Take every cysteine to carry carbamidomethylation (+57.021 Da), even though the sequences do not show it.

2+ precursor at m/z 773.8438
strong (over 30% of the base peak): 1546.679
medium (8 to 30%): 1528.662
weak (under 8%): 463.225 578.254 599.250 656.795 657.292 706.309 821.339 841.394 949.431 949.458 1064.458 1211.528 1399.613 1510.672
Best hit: FSTFDKDQDSNSR - confident, 99%
Mods: none | Chemical formula: C64H95N19O26 | Bond coverage: 9 of 12 | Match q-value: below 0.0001
Fragment ions:
1546.679,precursor
1399.613,y12
821.339,y7
1064.458,y9
1211.528,y10
706.309,y6
949.431,y8
463.225,y4
578.254,y5
657.292,y11²⁺+i
656.795,y11²⁺

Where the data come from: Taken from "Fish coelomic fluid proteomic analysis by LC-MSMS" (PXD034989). The peptides come from proteins digested with trypsin. Data were collected on timsTOF Pro.